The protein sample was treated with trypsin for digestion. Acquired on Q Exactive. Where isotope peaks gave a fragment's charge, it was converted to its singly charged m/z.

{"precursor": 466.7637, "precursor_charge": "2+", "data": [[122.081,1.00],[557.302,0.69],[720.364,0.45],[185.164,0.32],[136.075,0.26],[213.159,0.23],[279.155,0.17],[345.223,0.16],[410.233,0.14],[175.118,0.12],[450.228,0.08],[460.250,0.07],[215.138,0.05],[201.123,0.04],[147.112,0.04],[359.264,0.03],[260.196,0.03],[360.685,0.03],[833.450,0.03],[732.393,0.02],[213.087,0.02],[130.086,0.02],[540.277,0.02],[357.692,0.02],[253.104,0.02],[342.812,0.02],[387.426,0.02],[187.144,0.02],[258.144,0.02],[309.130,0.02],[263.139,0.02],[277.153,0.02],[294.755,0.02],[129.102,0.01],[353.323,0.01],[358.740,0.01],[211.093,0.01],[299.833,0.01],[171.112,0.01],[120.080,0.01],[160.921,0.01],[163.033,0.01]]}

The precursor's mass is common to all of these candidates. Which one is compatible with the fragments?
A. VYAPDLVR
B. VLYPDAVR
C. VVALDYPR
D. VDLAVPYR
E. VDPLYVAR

The answer is B. How many b and y ions does each candidate match? 3 for A, 9 for B, 2 for C, 2 for D and 3 for E.

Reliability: almost certain
Fragment assignments:
136.075 → immonium Y
171.112 → internal-AV
175.118 → y(1)
185.164 → a(2)
213.087 → internal-PD
213.159 → b(2)
277.153 → internal-LY
279.155 → y(5) 2+
345.223 → y(3)
360.685 → y(6) 2+
460.250 → y(4)
540.277 → y(5)-NH3
557.302 → y(5)
720.364 → y(6)
833.450 → y(7)